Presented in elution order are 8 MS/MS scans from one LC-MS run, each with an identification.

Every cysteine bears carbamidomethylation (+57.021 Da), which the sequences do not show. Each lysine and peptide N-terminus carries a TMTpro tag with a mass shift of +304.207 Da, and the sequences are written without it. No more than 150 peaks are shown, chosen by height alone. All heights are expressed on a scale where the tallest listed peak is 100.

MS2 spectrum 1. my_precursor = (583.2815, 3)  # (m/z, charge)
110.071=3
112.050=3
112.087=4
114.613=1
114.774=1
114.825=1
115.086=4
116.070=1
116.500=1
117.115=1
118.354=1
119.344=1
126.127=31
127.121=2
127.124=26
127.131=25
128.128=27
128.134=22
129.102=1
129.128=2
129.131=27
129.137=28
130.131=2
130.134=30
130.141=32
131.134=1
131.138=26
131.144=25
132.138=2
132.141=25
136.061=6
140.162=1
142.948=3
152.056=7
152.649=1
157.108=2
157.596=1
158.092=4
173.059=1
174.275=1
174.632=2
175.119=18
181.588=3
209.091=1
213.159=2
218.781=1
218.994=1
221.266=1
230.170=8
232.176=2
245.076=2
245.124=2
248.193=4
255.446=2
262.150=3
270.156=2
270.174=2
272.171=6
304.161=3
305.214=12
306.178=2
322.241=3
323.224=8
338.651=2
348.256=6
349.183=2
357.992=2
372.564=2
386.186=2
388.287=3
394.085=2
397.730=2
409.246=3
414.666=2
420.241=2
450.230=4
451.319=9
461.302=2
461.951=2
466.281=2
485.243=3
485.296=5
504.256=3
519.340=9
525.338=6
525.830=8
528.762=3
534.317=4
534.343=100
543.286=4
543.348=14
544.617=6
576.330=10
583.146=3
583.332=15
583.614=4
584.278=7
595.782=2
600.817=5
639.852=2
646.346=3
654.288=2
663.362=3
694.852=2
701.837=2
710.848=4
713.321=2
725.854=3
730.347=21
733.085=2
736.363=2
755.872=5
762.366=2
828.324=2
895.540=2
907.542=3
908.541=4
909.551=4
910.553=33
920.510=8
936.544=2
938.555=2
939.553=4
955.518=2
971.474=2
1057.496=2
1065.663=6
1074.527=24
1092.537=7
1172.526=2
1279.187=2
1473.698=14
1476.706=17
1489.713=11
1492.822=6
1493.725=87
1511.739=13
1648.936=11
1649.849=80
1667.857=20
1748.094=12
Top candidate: GVDSTRPNS[+79.9663]TSSR
Certainty: 90%
Theoretical neutral mass: 1746.8222 Da | Mass error: +0.2 ppm | Share of listed intensity explained: 39% | Protein: Autism susceptibility gene 2 protein homolog (Auts2, A0A087WPF7)
Peak annotations:
- R-NH3 immonium, 112.087
- reporter, 126.127
- reporter, 127.121
- reporter, 127.124
- reporter, 127.131
- reporter, 128.128
- reporter, 128.134
- reporter, 129.128
- reporter, 129.131
- reporter, 129.137
- reporter, 130.131
- reporter, 130.134
- reporter, 130.141
- reporter, 131.134
- reporter, 131.138
- reporter, 131.144
- reporter, 132.138
- reporter, 132.141
- y1-H2O, 157.108
- y1-NH3, 158.092
- y1, 175.119
- y2-NH3, 245.124
- y2, 262.150
- whole tag, 305.214
- y3, 349.183
- y7(2+), 414.666
- y4, 450.230
- b2, 461.302
- b3, 576.330
- b9-H3PO4(2+), 600.817
- b4, 663.362
- b11-H3PO4(2+), 694.852
- y7-H3PO4, 730.347
- y7, 828.324
- b6, 920.510
- y10-H3PO4, 1074.527

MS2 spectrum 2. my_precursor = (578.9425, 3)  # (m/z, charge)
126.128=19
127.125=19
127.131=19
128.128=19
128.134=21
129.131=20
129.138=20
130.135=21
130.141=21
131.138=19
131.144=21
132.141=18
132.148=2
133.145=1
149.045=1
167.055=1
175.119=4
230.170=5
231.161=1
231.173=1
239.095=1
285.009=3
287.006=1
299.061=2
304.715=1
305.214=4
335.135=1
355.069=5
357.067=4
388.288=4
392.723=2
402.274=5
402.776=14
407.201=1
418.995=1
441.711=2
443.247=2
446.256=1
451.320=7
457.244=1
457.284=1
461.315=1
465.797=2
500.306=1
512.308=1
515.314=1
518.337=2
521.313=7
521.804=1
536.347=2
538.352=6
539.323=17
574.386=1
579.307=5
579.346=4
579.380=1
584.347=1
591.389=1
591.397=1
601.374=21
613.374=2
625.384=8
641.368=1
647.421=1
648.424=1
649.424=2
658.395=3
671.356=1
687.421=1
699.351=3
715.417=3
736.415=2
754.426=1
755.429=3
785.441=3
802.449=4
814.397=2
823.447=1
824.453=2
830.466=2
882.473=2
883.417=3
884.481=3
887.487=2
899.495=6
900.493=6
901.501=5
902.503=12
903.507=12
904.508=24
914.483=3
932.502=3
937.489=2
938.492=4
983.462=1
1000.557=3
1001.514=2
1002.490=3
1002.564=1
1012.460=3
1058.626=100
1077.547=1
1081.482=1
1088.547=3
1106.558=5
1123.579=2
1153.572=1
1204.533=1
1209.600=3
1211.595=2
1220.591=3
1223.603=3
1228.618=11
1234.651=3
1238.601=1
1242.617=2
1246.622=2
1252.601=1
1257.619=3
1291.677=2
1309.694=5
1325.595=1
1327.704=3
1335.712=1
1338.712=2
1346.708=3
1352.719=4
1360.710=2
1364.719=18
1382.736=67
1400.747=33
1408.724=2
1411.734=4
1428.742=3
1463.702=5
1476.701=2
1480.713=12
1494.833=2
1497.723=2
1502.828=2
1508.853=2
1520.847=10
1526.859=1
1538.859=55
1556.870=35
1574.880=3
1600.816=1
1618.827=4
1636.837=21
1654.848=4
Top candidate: RGT[+79.9663]GGS[+79.9663]ESSK as its M+1 isotope
Certainty: 90%
Theoretical neutral mass: 1732.8043 Da | Share of listed intensity explained: 32%
Peak annotations:
- reporter, 126.128
- reporter, 127.125
- reporter, 127.131
- reporter, 128.128
- reporter, 128.134
- reporter, 129.131
- reporter, 129.138
- reporter, 130.135
- reporter, 130.141
- reporter, 131.138
- reporter, 131.144
- reporter, 132.141
- reporter, 132.148
- reporter, 133.145
- b1(2+), 231.161
- whole tag, 305.214
- b5(2+), 407.201
- b6-H3PO4(2+), 441.711
- y1, 451.320
- b1, 461.315
- b2, 518.337
- y2, 538.352
- b3-H3PO4, 601.374
- y3, 625.384
- b4-H3PO4, 658.395
- a3, 671.356
- b3, 699.351
- b5-H3PO4, 715.417
- y4-H2O, 736.415
- y4, 754.426
- y4 13C, 755.429
- y5-H3PO4, 823.447
- y5-H3PO4 13C, 824.453
- y7-H3PO4, 937.489
- y7-H3PO4 13C, 938.492

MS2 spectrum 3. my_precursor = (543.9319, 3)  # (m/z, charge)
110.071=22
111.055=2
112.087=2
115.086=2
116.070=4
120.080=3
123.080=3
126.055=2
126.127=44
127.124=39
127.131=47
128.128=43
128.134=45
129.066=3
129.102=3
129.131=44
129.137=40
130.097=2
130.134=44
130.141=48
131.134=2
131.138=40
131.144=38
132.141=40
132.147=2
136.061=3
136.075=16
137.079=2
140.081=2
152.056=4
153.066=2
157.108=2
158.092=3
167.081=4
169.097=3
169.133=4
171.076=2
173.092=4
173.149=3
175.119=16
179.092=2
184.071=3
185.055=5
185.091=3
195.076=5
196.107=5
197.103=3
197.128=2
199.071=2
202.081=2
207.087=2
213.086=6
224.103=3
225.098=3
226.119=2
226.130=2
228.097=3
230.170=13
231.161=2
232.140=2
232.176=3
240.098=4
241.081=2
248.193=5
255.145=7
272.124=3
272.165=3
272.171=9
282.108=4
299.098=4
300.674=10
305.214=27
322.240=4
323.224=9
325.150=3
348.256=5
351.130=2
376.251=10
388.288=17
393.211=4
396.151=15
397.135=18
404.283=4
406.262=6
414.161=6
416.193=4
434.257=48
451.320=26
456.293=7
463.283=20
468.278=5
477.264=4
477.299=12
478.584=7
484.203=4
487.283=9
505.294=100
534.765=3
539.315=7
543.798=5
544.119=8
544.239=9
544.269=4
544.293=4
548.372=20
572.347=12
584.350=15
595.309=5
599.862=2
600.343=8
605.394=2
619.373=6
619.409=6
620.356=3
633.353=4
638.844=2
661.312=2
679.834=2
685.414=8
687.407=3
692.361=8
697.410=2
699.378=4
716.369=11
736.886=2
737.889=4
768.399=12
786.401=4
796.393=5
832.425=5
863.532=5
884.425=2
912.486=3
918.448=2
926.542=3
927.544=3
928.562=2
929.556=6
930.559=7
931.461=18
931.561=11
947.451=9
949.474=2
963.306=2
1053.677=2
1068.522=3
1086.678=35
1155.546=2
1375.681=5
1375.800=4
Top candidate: ASHYS[+79.9663]DQLAPR as its M+1 isotope
Certainty: 95%
Theoretical neutral mass: 1627.7680 Da | Share of listed intensity explained: 53% | Protein: Protein transport protein Sec16A (Sec16a, E9QAT4)
Peak annotations:
- H immonium, 110.071
- R-NH3 immonium, 112.087
- reporter, 126.127
- reporter, 127.124
- reporter, 127.131
- reporter, 128.128
- reporter, 128.134
- reporter, 129.131
- reporter, 129.137
- reporter, 130.134
- reporter, 130.141
- reporter, 131.134
- reporter, 131.138
- reporter, 131.144
- reporter, 132.141
- reporter, 132.147
- Y immonium, 136.075
- Y immonium 13C, 137.079
- y1-H2O, 157.108
- y1-NH3, 158.092
- y1, 175.119
- y2-NH3, 255.145
- y2, 272.171
- b3(2+), 300.674
- whole tag, 305.214
- a1, 348.256
- b1, 376.251
- y4, 456.293
- b2, 463.283
- y9-H3PO4(2+), 534.765
- a3, 572.347
- y5, 584.350
- b3, 600.343
- y6, 699.378
- y7-H3PO4, 768.399
- b5-H3PO4, 832.425
- y8-H3PO4, 931.461
- b6-H3PO4, 947.451
- y9-H3PO4, 1068.522
- y10-H3PO4, 1155.546

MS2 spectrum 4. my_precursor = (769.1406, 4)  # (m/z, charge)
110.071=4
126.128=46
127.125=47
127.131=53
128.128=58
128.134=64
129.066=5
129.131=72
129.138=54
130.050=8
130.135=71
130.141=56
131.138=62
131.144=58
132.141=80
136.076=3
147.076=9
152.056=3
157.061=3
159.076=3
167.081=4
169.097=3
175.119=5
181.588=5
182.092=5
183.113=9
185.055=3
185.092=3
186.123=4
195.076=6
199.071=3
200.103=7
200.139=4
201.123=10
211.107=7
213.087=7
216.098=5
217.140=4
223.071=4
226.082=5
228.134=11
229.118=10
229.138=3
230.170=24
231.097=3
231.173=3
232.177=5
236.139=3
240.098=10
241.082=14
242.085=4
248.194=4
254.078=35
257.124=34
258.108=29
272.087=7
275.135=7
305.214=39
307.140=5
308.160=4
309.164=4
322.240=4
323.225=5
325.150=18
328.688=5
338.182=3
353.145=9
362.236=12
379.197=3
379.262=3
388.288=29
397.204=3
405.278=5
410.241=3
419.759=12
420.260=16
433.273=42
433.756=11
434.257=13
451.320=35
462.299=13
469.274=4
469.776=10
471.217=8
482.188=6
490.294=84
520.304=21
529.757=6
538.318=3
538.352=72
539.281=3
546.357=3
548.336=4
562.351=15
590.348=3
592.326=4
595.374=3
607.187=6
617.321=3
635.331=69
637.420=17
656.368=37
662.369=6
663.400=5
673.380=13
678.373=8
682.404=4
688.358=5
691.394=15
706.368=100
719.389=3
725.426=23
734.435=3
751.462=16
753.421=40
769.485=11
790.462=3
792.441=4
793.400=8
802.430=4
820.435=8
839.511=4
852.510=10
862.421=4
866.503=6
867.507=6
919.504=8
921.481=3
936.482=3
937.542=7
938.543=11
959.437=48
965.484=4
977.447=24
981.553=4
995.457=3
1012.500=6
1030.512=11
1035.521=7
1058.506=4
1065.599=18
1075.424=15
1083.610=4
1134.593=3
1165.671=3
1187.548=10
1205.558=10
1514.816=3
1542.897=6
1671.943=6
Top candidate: QSN[+0.9840]AS[+79.9663]SDVEVEEKETNVSK
Certainty: 90%
Theoretical neutral mass: 3072.5322 Da | Mass error: +0.4 ppm | Share of listed intensity explained: 56% | Protein: PC4 and SFRS1-interacting protein (Psip1, Q99JF8)
Peak annotations:
- reporter, 126.128
- reporter, 127.125
- reporter, 127.131
- reporter, 128.128
- reporter, 128.134
- reporter, 129.131
- reporter, 129.138
- reporter, 130.135
- reporter, 130.141
- reporter, 131.138
- reporter, 131.144
- reporter, 132.141
- whole tag, 305.214
- a1, 405.278
- b1, 433.273
- y1, 451.320
- b2, 520.304
- y2, 538.352
- b3-H2O, 617.321
- b3, 635.331
- y3, 637.420
- internal KET, 663.400
- internal EEK-H2O, 673.380
- a4, 678.373
- b4-H2O, 688.358
- internal EEK, 691.394
- b4, 706.368
- y4-NH3, 734.435
- y4, 751.462
- internal VEEK, 790.462
- internal EKET, 792.441
- internal EEKE, 820.435
- y5, 852.510
- b6-H3PO4, 862.421
- b7-H3PO4, 977.447
- y6, 981.553
- b7, 1075.424
- b9-H3PO4, 1205.558
- y8, 1542.897
- y9, 1671.943

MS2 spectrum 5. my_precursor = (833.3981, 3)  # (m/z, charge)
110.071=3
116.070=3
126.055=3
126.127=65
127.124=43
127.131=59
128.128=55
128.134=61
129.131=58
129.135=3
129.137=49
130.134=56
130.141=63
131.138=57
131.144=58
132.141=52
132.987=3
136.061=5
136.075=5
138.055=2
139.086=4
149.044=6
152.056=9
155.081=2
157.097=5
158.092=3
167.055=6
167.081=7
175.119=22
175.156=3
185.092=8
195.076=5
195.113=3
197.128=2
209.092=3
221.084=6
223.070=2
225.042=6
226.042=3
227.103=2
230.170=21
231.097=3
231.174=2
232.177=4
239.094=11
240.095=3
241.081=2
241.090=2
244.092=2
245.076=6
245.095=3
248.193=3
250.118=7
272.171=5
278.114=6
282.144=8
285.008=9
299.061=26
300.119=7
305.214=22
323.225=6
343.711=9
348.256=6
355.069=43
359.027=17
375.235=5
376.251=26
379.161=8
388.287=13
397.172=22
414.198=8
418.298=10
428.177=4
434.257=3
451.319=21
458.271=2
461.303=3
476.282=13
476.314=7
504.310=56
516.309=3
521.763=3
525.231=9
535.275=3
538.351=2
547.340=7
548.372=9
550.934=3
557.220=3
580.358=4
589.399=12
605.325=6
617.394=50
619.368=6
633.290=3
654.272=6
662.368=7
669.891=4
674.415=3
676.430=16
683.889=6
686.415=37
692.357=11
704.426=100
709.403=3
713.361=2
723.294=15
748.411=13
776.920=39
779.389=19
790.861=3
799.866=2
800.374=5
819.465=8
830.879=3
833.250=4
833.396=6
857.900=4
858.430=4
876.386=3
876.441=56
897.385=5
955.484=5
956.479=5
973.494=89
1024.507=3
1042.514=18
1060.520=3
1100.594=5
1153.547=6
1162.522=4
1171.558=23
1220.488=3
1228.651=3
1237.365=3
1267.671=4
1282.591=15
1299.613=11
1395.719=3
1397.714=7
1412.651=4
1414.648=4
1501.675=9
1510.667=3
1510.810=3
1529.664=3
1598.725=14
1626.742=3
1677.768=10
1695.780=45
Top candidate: AQLSPPSDQES[+79.9663]PPSSETSIR as its M+1 isotope
Certainty: 99%
Theoretical neutral mass: 2496.1706 Da | Share of listed intensity explained: 72% | Protein: Chloride channel protein 2 (Clcn2, Q9R0A1)
Peak annotations:
- reporter, 126.127
- reporter, 127.124
- reporter, 127.131
- reporter, 128.128
- reporter, 128.134
- reporter, 129.131
- reporter, 129.135
- reporter, 129.137
- reporter, 130.134
- reporter, 130.141
- reporter, 131.138
- reporter, 131.144
- reporter, 132.141
- internal SP-CO, 157.097
- y1-NH3, 158.092
- internal SP-H2O, 167.081
- y1, 175.119
- internal SP, 185.092
- internal PP, 195.113
- internal ET, 231.097
- internal DQ, 244.092
- internal SPP, 282.144
- internal PSD, 300.119
- whole tag, 305.214
- a1, 348.256
- y3, 375.235
- b1, 376.251
- internal PPSD, 397.172
- internal PSDQ, 428.177
- y4-H2O, 458.271
- y4, 476.282
- a2, 476.314
- b2, 504.310
- y10-H3PO4(2+), 521.763
- internal PPSDQ, 525.231
- internal PSDQE, 557.220
- a3, 589.399
- y5, 605.325
- b3, 617.394
- internal PPSDQE, 654.272
- a4, 676.430
- b4-H2O, 686.415
- y6, 692.357
- b4, 704.426
- y7, 779.389
- y15-H3PO4(2+), 799.866
- y15-H3PO4(2+) 13C, 800.374
- y8-H2O, 858.430
- y8, 876.441
- y16(2+), 897.385
- y9-H2O, 955.484
- y9-H2O 13C, 956.479
- y9, 973.494
- y10-H3PO4, 1042.514
- b8, 1100.594
- y11-H3PO4, 1171.558
- b9, 1228.651
- y12-H3PO4, 1299.613
- y13-H3PO4, 1414.648
- y14-H3PO4, 1501.675
- y15-H3PO4, 1598.725
- y16-H3PO4, 1695.780

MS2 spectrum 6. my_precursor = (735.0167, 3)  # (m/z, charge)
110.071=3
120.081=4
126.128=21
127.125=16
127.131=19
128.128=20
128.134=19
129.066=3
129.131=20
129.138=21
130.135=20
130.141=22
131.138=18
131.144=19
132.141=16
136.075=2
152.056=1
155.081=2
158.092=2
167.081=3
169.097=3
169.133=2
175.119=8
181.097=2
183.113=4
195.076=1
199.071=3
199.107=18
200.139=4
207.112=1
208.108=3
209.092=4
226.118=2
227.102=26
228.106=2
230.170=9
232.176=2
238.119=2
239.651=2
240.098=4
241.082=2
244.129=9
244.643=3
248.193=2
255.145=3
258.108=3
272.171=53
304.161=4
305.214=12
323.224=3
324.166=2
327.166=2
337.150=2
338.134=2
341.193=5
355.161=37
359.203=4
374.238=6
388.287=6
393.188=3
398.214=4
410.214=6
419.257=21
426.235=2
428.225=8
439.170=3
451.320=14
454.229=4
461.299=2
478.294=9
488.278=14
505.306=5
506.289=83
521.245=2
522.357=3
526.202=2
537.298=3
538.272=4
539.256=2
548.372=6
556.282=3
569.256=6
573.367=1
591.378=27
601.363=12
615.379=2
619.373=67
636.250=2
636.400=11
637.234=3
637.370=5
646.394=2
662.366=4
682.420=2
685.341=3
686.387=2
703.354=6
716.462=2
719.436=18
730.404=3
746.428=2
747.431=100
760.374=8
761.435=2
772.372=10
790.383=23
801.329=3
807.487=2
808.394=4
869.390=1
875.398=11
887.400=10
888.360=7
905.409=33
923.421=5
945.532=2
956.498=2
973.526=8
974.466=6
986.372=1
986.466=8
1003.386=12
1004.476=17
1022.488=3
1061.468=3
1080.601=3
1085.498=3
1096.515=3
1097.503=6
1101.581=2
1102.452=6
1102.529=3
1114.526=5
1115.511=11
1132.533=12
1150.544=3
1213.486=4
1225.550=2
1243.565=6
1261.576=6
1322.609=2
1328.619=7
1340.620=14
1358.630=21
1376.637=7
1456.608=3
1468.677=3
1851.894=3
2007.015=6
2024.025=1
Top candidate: NSLQPEQVDSFQSS[+79.9663]PR
Certainty: 90%
Also possible: NSLQPEQVDSFQS[+79.9663]SPR [10%]
The fragments leave the site open.
Theoretical neutral mass: 2202.0279 Da | Mass error: +0.2 ppm | Share of listed intensity explained: 74% | Protein: Proliferation marker protein Ki-67 (Mki67, E9PVX6)
Peak annotations (best match):
- F immonium, 120.081
- reporter, 126.128
- reporter, 127.125
- reporter, 127.131
- reporter, 128.128
- reporter, 128.134
- reporter, 129.131
- reporter, 129.138
- reporter, 130.135
- reporter, 130.141
- reporter, 131.138
- reporter, 131.144
- reporter, 132.141
- y1-NH3, 158.092
- y1, 175.119
- internal PE-CO, 199.107
- internal PE-H2O, 209.092
- internal QP, 226.118
- internal PE, 227.102
- internal PE 13C, 228.106
- internal EQ-H2O, 240.098
- y2-NH3, 255.145
- internal EQ, 258.108
- y2, 272.171
- whole tag, 305.214
- internal QPE-H2O, 337.150
- y3-H3PO4, 341.193
- internal QPE, 355.161
- b1, 419.257
- internal SLQP, 426.235
- y4-H3PO4, 428.225
- y3, 439.170
- internal PEQV, 454.229
- a2, 478.294
- b2-H2O, 488.278
- b2, 506.289
- y4, 526.202
- y5-H3PO4, 556.282
- internal PEQVD, 569.256
- a3, 591.378
- b3-H2O, 601.363
- b3, 619.373
- y5-H2O, 636.250
- y5-NH3, 637.234
- y6-H3PO4, 703.354
- a4, 719.436
- b4-NH3, 730.404
- b4, 747.431
- y7-H3PO4, 790.383
- y6, 801.329
- y7, 888.360
- y8-H3PO4, 905.409
- a6, 945.532
- b6-NH3, 956.498
- b6, 973.526
- y8, 1003.386
- y9-H3PO4, 1004.476
- b7, 1101.581
- y9, 1102.452
- y10-H3PO4, 1132.533
- y10-NH3, 1213.486
- y11-H3PO4, 1261.576
- y12-H3PO4, 1358.630
- y12, 1456.608

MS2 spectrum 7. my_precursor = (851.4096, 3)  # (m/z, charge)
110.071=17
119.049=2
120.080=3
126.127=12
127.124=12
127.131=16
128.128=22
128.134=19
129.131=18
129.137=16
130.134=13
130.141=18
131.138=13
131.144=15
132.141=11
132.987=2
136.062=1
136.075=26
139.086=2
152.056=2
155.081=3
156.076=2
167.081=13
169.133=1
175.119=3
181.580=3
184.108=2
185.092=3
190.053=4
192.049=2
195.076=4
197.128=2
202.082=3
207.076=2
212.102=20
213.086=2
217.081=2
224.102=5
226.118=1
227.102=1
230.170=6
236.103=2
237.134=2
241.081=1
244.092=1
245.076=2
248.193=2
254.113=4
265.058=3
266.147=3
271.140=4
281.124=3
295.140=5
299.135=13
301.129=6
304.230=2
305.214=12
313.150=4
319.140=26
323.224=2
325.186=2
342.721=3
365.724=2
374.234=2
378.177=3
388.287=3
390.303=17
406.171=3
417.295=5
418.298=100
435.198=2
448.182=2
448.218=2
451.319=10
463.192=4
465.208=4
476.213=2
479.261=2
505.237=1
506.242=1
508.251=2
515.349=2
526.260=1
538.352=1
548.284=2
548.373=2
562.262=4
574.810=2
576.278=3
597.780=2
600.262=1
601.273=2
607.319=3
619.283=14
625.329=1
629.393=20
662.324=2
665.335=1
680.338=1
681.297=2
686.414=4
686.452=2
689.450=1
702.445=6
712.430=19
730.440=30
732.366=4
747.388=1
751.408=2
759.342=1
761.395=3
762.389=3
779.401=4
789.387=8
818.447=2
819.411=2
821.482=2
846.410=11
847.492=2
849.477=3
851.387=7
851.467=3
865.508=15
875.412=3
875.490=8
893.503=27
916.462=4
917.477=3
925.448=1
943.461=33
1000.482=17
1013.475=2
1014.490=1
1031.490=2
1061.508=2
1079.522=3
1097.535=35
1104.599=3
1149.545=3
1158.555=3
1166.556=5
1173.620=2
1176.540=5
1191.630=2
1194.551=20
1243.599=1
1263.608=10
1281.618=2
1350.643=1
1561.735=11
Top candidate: LPNTYPNSPS[+79.9663]PGPGGLGGSVHY
Certainty: 98%
Theoretical neutral mass: 2551.2069 Da | Mass error: +0.0 ppm | Share of listed intensity explained: 76% | Protein: Dedicator of cytokinesis protein 7 (Dock7, Q8R1A4)
Peak annotations:
- H immonium, 110.071
- reporter, 126.127
- reporter, 127.124
- reporter, 127.131
- reporter, 128.128
- reporter, 128.134
- reporter, 129.131
- reporter, 129.137
- reporter, 130.134
- reporter, 130.141
- reporter, 131.138
- reporter, 131.144
- reporter, 132.141
- Y immonium, 136.075
- internal PG, 155.081
- internal SP-H2O, 167.081
- internal PN-CO, 184.108
- internal SP, 185.092
- internal NS, 202.082
- internal PN, 212.102
- internal VH, 237.134
- internal PS[+79.9663], 265.058
- internal PNS-H2O, 281.124
- internal PNT-H2O, 295.140
- internal PNS, 299.135
- y2-H2O, 301.129
- whole tag, 305.214
- internal PNT, 313.150
- y2, 319.140
- internal PGGL, 325.186
- a1, 390.303
- b1, 418.298
- internal PNTY, 476.213
- internal PGPGGL, 479.261
- y4, 505.237
- b2, 515.349
- y5, 562.262
- y6-H2O, 601.273
- y6, 619.283
- b3, 629.393
- y14(2+), 681.297
- a4, 702.445
- b4-H2O, 712.430
- b4, 730.440
- y7, 732.366
- y8, 789.387
- y9, 846.410
- a5, 865.508
- b5-H2O, 875.490
- b5, 893.503
- y10-H2O, 925.448
- y10, 943.461
- y11, 1000.482
- y12-H2O, 1079.522
- y12, 1097.535
- b7, 1104.599
- y13-H3PO4, 1166.556
- b8-H2O, 1173.620
- b8, 1191.630
- y14-H3PO4, 1263.608
- y15-H3PO4, 1350.643
- y17-H3PO4, 1561.735

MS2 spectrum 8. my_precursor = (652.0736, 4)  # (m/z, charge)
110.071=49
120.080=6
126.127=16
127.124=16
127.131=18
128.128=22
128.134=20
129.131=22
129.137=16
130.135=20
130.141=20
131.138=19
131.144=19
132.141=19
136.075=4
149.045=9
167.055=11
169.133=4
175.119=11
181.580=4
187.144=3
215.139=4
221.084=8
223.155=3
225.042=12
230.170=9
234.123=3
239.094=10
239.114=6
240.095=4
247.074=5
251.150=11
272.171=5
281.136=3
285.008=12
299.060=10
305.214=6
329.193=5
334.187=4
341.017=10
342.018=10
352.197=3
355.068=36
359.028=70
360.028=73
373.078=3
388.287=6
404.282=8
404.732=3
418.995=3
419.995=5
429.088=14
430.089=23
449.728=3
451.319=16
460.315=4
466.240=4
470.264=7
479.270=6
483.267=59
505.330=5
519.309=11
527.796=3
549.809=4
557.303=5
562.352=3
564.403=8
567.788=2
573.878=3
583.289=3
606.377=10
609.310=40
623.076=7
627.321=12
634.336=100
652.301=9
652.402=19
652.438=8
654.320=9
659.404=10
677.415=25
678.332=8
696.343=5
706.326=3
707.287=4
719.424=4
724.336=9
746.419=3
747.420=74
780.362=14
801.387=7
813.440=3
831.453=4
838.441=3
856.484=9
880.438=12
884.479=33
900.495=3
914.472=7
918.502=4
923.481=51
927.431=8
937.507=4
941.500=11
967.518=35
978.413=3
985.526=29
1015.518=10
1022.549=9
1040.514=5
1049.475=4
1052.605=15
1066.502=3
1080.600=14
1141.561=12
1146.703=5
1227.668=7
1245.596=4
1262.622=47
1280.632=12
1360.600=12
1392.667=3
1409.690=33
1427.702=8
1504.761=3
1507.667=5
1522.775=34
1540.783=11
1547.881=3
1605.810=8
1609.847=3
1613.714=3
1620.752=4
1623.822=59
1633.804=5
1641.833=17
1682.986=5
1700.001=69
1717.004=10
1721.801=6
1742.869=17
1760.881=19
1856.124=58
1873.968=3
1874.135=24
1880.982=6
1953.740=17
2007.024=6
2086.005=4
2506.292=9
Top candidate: VDDLHTLFPVADRN[+0.9840]GS[+79.9663]PGGPR
Certainty: 90%
Theoretical neutral mass: 2604.2658 Da | Mass error: -0.2 ppm | Share of listed intensity explained: 51% | Protein: StAR-related lipid transfer protein 13 (Stard13, Q923Q2)
Peak annotations:
- H immonium, 110.071
- F immonium, 120.080
- reporter, 126.127
- reporter, 127.124
- reporter, 127.131
- reporter, 128.128
- reporter, 128.134
- reporter, 129.131
- reporter, 129.137
- reporter, 130.135
- reporter, 130.141
- reporter, 131.138
- reporter, 131.144
- reporter, 132.141
- y1, 175.119
- internal TL-CO, 187.144
- internal TL, 215.139
- internal LH-CO, 223.155
- internal HT, 239.114
- internal LH, 251.150
- y2, 272.171
- whole tag, 305.214
- y3, 329.193
- internal LHT-H2O, 334.187
- internal LHT, 352.197
- b1, 404.282
- y5-NH3, 466.240
- y5, 483.267
- b2, 519.309
- b7(2+), 549.809
- y12-H3PO4(2+), 583.289
- y7-H3PO4, 609.310
- b3, 634.336
- internal PVADRN[+0.9840], 654.320
- y7, 707.287
- a4, 719.424
- y8-H3PO4, 724.336
- b4, 747.420
- a5, 856.484
- y9-H3PO4, 880.438
- b5, 884.479
- b6-H2O, 967.518
- y9, 978.413
- b6, 985.526
- y11-H3PO4, 1066.502
- b7-H2O, 1080.600
- b8-H2O, 1227.668
- y13-H3PO4, 1262.622
- y13, 1360.600
- y14-H3PO4, 1409.690
- y14, 1507.667
- y15-H3PO4, 1522.775
- b12-H2O, 1609.847
- y15, 1620.752
- y16-H3PO4, 1623.822
- y16, 1721.801
- y17-H3PO4, 1760.881
- y18-H3PO4, 1873.968
- b14-H2O, 1880.982

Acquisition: This one is from Mus musculus. Proteins were cut into peptides with trypsin. Source instrument: Orbitrap Fusion Lumos.